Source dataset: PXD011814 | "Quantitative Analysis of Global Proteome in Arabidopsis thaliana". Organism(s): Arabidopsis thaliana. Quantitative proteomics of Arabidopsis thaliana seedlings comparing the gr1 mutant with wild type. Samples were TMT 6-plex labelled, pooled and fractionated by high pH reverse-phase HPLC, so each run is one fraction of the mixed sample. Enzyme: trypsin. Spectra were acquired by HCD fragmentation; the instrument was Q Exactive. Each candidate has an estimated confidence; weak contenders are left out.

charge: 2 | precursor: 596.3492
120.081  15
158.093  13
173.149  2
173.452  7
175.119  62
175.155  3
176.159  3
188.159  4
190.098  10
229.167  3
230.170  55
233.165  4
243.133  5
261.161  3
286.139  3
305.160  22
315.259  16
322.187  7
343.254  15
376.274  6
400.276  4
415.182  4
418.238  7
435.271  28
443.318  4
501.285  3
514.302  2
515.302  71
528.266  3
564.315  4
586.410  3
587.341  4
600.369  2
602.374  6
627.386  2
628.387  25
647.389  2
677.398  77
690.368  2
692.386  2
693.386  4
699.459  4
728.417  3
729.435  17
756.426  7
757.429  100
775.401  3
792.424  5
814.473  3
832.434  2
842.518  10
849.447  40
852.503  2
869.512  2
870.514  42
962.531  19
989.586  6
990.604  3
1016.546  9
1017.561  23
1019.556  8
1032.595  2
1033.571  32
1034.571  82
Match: [TMT6plex]-IGDLELFR
Confidence: 99%
Chemical formula: C52[13C]4H91N12[15N]O15
Calculated mass: 1190.6862 Da
Peak annotations: 757.43 b5, 677.40 y5, 515.30 b3, 175.12 y1, 230.17 intact tag, 870.51 b6, 849.45 y7, 435.27 y3, 628.39 b4, 305.16 y2-NH3, 729.44 a5, 315.26 a1, 343.25 b1, 120.08 imm(F), 158.09 y1-NH3, 842.52 a6, 322.19 y2, 243.13 internal-LE, 792.42 y6, 587.34 precursor-H2O(2+), 564.32 y4, 233.17 internal-LF-CO, 415.18 internal-GDLE, 400.28 b2, 286.14 internal-GDL, 261.16 internal-LF, 775.40 y6-NH3, 852.50 b6-H2O